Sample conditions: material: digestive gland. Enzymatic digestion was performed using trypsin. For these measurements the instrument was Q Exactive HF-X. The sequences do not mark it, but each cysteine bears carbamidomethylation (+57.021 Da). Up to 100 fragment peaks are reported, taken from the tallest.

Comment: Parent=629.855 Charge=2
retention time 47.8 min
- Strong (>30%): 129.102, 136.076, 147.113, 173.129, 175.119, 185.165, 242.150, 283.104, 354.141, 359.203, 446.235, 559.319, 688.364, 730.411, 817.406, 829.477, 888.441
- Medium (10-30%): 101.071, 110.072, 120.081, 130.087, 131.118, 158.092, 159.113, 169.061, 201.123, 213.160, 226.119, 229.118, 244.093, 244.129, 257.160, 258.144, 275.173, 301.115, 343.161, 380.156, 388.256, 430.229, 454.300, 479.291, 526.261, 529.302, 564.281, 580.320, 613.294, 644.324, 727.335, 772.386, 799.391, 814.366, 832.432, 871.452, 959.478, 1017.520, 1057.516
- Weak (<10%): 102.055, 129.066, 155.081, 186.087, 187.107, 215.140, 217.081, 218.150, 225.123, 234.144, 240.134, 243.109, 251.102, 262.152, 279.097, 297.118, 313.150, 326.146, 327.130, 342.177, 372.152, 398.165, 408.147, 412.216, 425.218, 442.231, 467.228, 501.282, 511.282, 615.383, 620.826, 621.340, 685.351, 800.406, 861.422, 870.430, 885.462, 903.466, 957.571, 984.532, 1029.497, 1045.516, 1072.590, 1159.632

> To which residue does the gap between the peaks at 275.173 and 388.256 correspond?
gap=113.083; residue=leucine or isoleucine (L/I); residue mass=113.084

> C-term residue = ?
That is lysine (K).

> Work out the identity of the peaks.
147.113 -> y1 | 275.173 -> y2 | 388.256 -> y3 | 615.383 -> y5 | 730.411 -> y6 | 829.477 -> y7 | 957.571 -> y8 | 479.291 -> y8^2 | 1072.590 -> y9 | 1159.632 -> y10 | 580.320 -> y10^2 | 187.107 -> b2 | 430.229 -> b4 | 529.302 -> b5 | 644.324 -> b6 | 772.386 -> b7 | 871.452 -> b8 | 984.532 -> b9 | 129.102 -> y1-H2O | 130.087 -> y1-NH3 | 257.160 -> y2-H2O | 258.144 -> y2-NH3 | 412.216 -> b4-H2O | 511.282 -> b5-H2O | 159.113 -> a2 | 621.340 -> parent-NH3^2 | 343.161 -> int. VDQ | 442.231 -> int. VDQV | 101.071 -> immonium Q

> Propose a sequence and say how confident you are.
VSDKVDQVLQK (99%)